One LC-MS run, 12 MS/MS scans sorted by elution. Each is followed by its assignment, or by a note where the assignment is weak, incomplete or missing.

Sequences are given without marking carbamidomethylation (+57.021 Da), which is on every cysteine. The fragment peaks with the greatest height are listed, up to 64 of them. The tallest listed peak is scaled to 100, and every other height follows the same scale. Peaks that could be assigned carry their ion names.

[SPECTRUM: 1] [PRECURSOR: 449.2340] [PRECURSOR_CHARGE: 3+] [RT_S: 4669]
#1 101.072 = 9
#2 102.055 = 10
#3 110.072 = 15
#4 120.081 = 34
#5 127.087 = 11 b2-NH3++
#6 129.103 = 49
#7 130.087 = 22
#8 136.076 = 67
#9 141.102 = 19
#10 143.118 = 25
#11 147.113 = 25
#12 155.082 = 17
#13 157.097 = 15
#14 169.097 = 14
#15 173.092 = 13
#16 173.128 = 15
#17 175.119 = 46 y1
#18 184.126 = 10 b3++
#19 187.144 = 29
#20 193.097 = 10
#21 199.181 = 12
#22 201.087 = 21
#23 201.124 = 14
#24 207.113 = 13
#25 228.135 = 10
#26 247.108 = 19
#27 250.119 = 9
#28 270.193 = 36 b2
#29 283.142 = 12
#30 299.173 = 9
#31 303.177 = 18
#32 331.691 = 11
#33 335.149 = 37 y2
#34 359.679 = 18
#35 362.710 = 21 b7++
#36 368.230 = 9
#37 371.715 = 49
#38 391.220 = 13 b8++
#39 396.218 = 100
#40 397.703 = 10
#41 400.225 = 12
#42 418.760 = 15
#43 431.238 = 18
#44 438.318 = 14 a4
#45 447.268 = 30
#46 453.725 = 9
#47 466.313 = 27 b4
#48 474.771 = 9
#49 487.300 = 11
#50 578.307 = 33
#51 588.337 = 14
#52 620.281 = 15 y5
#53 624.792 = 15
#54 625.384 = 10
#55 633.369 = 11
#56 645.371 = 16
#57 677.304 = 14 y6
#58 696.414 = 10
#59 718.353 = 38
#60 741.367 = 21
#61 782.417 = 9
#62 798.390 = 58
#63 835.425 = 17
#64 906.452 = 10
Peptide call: RIPVSNGGIDCR with an M+2 precursor, probability 85%; else RIPVSN[Deamidated]GGIDCR with an M+1 precursor, probability 10%
Mods: only the fixed ones
Elemental formula: C54H94N20O18S
Calculated monoisotopic mass: 1342.6776 Da

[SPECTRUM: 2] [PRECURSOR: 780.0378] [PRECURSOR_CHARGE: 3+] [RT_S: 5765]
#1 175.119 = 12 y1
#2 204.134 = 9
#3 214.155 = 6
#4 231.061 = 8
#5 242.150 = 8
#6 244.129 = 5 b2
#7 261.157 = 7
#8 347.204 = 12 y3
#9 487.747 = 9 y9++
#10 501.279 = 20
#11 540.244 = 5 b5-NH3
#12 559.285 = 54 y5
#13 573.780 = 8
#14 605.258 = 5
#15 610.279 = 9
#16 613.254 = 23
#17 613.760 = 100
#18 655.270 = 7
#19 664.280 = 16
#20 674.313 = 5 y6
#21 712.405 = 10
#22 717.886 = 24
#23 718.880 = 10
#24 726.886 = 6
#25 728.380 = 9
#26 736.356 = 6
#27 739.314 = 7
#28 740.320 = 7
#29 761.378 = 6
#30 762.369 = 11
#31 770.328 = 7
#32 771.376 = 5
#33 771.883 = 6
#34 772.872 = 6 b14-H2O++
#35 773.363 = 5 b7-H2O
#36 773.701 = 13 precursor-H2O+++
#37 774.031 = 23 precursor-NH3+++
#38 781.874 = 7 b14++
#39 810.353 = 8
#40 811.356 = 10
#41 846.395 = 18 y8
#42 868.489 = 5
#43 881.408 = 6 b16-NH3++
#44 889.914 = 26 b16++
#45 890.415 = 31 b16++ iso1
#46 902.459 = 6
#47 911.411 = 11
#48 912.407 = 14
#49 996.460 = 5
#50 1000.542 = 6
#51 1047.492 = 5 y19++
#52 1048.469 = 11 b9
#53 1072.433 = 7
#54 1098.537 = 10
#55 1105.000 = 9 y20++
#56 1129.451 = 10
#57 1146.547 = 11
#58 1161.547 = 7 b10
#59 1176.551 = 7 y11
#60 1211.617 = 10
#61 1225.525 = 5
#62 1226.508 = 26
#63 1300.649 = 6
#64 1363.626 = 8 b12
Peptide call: KDGQQFSQELSDKATDPDTAR with an M+1 precursor, probability 99%
Mods: none
Elemental formula: C96H153N29O39
Calculated monoisotopic mass: 2336.0880 Da

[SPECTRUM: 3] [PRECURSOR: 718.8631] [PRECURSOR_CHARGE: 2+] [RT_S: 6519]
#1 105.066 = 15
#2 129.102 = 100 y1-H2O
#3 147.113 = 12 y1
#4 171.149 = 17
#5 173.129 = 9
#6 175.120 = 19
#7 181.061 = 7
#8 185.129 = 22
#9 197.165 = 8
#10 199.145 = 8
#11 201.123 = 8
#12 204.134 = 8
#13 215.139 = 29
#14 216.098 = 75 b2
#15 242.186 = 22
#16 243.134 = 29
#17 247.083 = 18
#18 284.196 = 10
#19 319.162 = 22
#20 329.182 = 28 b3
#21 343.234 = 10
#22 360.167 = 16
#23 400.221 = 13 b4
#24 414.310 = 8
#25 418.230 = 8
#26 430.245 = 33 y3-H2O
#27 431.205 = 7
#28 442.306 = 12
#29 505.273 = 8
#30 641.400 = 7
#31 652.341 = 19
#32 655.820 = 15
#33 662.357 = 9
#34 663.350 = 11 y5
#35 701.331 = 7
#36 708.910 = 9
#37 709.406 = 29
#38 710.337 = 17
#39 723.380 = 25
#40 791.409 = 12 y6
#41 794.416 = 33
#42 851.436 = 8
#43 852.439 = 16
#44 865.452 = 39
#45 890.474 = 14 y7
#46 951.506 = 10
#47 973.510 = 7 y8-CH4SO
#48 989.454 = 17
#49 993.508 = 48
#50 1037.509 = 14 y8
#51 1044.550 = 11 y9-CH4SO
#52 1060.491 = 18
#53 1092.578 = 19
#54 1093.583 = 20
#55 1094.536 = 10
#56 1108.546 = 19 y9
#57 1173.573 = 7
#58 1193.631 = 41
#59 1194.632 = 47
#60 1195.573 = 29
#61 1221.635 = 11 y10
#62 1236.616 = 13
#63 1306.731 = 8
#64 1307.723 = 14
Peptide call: SQLAM[Oxidation]VQTNW[Oxidation]VK, probability 70%

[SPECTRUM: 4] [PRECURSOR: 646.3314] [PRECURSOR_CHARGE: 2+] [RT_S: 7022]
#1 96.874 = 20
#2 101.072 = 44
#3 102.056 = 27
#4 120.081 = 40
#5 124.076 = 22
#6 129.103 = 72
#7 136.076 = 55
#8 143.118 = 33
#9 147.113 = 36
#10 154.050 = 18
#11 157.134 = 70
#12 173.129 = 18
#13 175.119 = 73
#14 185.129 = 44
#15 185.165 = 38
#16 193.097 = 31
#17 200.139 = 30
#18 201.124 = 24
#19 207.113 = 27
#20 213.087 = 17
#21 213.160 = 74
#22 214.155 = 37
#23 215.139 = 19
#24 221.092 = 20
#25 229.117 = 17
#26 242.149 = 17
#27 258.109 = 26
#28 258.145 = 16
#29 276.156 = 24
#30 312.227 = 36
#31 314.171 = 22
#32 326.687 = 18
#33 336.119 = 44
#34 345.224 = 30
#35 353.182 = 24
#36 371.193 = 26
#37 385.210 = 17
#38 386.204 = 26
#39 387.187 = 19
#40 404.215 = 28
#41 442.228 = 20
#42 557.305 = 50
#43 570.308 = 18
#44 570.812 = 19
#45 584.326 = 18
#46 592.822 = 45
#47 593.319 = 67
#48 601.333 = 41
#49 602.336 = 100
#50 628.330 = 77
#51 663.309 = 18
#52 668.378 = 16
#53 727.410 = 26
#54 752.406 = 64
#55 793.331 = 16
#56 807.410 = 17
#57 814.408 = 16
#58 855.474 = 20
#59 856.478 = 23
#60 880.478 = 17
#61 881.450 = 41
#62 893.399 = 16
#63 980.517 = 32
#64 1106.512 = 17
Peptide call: unassigned

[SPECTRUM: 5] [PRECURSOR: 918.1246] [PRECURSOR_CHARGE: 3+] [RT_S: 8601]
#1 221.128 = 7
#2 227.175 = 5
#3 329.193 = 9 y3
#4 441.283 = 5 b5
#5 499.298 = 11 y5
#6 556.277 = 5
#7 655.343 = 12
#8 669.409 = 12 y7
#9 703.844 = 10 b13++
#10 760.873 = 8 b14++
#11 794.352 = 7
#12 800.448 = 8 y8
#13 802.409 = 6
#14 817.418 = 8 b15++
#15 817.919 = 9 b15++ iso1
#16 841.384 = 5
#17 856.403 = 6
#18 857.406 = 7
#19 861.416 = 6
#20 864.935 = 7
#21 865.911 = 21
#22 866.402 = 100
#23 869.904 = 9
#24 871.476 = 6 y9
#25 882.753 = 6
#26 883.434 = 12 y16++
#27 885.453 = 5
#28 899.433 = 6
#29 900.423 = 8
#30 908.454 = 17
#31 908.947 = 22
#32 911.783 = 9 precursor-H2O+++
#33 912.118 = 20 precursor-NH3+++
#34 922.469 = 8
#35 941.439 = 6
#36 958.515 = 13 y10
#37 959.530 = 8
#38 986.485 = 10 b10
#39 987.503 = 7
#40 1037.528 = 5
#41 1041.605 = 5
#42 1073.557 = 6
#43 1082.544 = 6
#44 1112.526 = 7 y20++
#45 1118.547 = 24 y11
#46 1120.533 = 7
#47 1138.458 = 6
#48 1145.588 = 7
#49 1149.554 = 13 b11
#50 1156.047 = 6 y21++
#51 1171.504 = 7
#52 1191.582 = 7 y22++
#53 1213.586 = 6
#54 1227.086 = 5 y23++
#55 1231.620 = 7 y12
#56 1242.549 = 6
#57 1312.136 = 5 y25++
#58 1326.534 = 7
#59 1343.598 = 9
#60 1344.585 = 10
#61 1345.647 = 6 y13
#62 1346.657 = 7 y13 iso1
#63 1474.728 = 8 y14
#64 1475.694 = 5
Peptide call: KGLAASSQNEYKENLCSAMGIGIGPR with an M+1 precursor, probability 99%
Mods: only the fixed ones
Elemental formula: C115H191N35O39S2
Calculated monoisotopic mass: 2750.3480 Da

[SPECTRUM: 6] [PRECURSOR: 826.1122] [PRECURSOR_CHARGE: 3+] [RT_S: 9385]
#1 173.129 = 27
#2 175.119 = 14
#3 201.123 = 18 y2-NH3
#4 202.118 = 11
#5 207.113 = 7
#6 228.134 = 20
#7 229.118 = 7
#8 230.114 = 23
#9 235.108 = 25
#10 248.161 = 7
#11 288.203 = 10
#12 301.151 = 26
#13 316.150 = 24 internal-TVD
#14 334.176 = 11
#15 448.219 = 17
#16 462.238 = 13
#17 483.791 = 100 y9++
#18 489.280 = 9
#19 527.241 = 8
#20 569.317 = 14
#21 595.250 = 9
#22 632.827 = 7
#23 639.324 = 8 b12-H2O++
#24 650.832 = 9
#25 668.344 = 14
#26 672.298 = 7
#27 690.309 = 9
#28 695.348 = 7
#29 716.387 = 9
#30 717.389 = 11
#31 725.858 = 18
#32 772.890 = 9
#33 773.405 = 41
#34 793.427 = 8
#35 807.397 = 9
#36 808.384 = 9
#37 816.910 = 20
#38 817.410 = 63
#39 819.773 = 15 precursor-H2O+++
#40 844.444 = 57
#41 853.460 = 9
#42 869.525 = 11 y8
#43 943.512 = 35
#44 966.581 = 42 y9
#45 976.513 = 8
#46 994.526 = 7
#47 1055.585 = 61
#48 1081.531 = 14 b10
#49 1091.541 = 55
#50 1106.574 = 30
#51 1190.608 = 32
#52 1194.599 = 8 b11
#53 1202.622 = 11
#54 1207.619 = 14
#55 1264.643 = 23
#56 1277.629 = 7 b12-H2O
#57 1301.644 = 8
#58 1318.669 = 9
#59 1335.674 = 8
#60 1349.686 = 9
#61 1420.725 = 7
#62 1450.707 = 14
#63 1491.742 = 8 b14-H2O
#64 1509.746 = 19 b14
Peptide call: ESGLEHTVIDITVDPPSRPTLAK with an M+1 precursor, probability 60%

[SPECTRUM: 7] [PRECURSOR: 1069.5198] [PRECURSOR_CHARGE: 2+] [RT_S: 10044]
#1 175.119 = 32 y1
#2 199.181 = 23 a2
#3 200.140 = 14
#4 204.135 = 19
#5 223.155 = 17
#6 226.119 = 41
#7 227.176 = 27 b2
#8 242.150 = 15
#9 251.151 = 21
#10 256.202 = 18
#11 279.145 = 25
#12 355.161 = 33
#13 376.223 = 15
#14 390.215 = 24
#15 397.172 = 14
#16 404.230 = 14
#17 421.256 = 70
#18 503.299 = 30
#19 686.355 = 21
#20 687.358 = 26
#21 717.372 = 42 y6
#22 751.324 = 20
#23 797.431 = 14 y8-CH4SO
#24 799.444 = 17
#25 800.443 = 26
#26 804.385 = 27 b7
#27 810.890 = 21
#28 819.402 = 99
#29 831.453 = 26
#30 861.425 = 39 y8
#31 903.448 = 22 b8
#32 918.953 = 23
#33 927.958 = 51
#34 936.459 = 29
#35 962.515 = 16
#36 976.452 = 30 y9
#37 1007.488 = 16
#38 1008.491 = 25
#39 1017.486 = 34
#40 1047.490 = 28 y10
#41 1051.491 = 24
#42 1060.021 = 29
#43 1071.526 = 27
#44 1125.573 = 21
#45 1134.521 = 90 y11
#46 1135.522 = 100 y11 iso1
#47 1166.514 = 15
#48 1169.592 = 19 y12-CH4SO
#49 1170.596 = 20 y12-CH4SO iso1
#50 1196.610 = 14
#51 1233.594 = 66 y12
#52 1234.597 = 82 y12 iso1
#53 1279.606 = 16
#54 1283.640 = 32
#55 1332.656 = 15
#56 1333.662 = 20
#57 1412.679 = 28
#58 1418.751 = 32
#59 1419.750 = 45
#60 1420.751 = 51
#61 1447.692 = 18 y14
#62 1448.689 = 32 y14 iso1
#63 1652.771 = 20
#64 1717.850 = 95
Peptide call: LLEEGFDVVSADGSPNM[Oxidation]LAR with an M+2 precursor, probability 95%
Mods: oxidation on M17
Elemental formula: C91H146N24O33S
Calculated monoisotopic mass: 2135.0205 Da

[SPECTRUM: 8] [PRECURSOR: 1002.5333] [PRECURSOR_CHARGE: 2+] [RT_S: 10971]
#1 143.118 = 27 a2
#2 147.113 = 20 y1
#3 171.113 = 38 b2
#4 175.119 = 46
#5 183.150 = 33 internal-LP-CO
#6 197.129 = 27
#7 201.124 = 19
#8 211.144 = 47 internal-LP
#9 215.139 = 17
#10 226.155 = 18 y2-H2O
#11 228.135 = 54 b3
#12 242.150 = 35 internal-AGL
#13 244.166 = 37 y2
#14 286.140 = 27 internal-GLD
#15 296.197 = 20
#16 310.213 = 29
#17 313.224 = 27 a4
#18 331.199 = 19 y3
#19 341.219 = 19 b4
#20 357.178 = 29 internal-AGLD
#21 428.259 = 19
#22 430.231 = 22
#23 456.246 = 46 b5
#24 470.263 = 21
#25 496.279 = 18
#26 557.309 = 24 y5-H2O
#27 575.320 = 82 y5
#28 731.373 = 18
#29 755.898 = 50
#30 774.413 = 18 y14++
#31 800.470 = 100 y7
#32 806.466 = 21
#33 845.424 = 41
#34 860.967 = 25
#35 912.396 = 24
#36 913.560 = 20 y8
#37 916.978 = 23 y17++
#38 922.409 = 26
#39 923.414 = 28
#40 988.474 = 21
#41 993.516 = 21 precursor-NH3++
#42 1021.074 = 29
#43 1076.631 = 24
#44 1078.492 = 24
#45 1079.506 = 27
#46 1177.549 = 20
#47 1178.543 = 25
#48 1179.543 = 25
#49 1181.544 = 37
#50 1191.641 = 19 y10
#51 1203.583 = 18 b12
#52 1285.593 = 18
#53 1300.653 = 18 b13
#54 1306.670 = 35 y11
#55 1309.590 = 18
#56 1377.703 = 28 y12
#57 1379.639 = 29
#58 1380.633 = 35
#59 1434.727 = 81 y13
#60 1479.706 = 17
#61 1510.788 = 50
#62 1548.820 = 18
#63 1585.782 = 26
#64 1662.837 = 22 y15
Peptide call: VAGLDLGADDYLPKPFSPK with an M+1 precursor, probability 99%
Mods: none
Elemental formula: C93H143N21O28
Calculated monoisotopic mass: 2002.0411 Da

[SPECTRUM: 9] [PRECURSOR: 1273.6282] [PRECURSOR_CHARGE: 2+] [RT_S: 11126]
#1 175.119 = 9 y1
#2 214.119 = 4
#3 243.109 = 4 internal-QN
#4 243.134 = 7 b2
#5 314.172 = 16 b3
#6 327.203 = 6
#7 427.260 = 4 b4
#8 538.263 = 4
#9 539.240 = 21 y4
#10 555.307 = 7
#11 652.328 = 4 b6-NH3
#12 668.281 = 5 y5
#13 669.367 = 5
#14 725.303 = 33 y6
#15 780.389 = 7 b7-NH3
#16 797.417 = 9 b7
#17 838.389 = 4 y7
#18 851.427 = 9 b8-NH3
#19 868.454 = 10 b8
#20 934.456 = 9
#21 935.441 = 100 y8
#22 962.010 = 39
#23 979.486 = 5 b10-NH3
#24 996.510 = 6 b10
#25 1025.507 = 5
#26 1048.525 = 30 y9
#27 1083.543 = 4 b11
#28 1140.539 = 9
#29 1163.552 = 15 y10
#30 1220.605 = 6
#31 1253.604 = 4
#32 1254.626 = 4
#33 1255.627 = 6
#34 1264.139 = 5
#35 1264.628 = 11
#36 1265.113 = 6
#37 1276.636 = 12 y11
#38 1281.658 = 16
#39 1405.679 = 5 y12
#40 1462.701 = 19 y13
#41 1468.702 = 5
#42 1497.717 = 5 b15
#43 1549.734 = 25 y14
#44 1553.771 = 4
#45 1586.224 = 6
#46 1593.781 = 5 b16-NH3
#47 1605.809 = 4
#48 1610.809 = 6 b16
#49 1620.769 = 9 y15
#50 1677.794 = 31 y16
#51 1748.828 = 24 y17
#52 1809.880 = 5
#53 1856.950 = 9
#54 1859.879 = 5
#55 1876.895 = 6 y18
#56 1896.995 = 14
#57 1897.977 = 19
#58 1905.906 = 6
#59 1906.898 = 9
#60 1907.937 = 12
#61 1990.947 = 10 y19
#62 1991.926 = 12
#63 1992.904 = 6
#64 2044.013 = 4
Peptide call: IEALQNQAGASGELDLPIGEGCFR with an M+1 precursor, probability 99%
Mods: only the fixed ones
Elemental formula: C108H173N31O38S
Calculated monoisotopic mass: 2544.2279 Da

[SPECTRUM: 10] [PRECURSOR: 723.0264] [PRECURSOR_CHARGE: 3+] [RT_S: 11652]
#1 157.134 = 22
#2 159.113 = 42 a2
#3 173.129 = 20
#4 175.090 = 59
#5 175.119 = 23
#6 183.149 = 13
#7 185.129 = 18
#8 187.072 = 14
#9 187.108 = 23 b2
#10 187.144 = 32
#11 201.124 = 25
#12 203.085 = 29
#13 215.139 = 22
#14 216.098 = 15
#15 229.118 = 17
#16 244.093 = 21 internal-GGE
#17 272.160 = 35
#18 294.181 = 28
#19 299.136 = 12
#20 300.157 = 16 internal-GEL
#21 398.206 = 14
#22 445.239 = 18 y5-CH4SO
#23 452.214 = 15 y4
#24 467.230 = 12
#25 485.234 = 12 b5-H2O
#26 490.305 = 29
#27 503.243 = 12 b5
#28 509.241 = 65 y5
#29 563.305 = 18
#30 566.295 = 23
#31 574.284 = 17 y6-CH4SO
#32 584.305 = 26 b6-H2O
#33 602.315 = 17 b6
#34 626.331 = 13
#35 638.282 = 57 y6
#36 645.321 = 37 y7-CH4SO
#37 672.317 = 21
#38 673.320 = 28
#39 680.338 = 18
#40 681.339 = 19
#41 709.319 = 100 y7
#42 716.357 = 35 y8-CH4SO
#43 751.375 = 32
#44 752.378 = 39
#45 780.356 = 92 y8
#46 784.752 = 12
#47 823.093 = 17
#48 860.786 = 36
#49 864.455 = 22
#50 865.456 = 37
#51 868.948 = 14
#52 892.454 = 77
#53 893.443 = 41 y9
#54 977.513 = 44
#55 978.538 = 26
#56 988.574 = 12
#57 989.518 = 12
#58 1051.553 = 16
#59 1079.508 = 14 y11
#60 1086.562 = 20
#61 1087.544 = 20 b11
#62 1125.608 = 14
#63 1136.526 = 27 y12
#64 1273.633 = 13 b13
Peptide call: SVSQTVLDSLGGELAAEGGM[Oxidation]TK with an M+1 precursor, probability 99%
Mods: oxidation on M20
Elemental formula: C89H152N24O36S
Calculated monoisotopic mass: 2165.0522 Da

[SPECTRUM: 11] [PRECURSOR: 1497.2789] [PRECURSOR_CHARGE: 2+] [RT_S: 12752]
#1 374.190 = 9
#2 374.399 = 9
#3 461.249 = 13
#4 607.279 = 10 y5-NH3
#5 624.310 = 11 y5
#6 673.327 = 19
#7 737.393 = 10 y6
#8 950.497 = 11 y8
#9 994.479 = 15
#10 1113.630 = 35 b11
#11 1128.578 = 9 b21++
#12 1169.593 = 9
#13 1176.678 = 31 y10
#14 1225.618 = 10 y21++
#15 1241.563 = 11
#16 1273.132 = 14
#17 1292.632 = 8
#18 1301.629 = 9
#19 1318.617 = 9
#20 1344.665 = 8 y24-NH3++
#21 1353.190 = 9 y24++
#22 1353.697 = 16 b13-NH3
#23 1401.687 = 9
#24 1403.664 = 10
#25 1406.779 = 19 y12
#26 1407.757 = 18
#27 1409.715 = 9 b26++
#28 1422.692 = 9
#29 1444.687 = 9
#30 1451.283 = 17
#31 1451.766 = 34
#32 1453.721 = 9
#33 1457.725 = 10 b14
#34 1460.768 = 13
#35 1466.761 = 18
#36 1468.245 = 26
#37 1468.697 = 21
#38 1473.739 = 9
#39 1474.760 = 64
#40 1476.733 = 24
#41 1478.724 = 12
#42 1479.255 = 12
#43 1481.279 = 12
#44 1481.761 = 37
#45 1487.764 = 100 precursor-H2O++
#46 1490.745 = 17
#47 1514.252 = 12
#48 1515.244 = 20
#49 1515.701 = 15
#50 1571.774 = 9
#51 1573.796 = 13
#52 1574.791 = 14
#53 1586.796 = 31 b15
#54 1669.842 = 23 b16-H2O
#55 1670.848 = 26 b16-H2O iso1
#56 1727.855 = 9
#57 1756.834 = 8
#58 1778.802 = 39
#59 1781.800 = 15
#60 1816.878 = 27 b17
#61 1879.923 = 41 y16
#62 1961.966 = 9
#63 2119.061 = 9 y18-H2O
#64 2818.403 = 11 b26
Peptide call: SSLPASLSLTRPCSETELLNVINATYR with an M+1 precursor, probability 90%
Mods: only the fixed ones
Elemental formula: C128H214N36O44S
Calculated monoisotopic mass: 2991.5335 Da

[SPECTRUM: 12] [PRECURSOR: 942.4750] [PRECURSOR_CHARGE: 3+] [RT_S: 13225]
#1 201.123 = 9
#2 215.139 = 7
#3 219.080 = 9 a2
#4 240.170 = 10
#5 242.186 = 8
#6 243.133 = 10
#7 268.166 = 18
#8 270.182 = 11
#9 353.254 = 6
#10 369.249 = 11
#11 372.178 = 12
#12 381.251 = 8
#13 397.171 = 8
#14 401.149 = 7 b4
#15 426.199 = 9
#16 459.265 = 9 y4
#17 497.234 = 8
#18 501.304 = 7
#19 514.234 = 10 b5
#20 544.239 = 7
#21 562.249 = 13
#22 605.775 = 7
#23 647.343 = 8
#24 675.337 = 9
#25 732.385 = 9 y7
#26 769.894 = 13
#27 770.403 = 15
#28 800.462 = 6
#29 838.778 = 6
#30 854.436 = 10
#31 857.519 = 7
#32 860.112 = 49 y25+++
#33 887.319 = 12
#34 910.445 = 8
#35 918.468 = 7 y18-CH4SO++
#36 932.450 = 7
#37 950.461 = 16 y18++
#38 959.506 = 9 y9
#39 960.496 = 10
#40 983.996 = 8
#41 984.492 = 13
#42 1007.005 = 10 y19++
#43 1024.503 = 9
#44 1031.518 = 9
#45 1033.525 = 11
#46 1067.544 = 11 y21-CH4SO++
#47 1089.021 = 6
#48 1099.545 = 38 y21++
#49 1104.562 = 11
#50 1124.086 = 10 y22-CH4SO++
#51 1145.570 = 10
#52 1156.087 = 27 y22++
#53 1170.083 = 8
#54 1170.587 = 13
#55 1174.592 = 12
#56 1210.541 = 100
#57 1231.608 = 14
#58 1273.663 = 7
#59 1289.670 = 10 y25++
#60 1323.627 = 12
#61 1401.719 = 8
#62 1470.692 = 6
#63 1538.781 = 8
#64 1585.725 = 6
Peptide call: DMPGIIGQLGSM[Oxidation]LGEHNVNIAAMQVGR with an M+1 precursor, probability 85%
Mods: oxidation on M12
Elemental formula: C118H198N36O38S3
Calculated monoisotopic mass: 2823.3830 Da

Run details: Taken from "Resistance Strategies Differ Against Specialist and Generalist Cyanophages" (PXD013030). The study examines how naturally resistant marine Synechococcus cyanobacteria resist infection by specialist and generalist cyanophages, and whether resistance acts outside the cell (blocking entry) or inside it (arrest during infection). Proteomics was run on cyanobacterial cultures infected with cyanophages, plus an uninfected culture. The sample: organism: Synechococcus; treatment: cyanophage infection. The peptides come from proteins digested with trypsin. Recorded with HCD fragmentation (instrument: Q Exactive).